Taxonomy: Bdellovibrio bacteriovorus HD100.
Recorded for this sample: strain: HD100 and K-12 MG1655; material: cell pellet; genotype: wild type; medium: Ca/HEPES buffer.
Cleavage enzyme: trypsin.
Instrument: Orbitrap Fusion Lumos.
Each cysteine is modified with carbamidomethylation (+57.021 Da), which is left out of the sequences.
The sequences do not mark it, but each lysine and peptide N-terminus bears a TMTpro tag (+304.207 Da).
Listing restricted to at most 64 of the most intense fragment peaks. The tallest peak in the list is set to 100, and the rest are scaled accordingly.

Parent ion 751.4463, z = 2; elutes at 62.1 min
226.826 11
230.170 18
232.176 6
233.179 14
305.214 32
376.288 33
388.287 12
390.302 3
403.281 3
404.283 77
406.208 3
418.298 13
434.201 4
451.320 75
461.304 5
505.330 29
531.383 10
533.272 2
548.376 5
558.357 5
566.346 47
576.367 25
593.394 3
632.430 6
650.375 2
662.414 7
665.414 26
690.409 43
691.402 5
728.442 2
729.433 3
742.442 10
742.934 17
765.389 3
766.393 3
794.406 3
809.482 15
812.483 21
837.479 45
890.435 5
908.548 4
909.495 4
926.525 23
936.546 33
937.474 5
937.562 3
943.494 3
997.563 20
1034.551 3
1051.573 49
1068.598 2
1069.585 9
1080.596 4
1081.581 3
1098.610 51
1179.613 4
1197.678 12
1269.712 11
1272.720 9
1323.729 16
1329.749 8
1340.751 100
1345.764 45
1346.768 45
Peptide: VTANFVDK, near certain
Mods: only the fixed ones
Error: -1.1 ppm
Matched intensity: 63%
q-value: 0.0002
Observed mass: 1500.878 Da
Fragment annotation:
404.283	b1
451.320	y1
1098.610	y7
1051.573	b7
566.346	y2
837.479	b5
690.409	b4
936.546	b6
376.288	a1
305.214	intact tag
505.330	b2
665.414	y3
576.367	b3
926.525	y5
812.483	y4
997.563	y6
742.934	precursor-NH3^2
809.482	a5
742.442	precursor-H2O^2
662.414	a4
548.376	a3
558.357	b3-H2O
909.495	y5-NH3
908.548	a6
434.201	int. TANF
1080.596	y7-H2O
1034.551	b7-NH3
1081.581	y7-NH3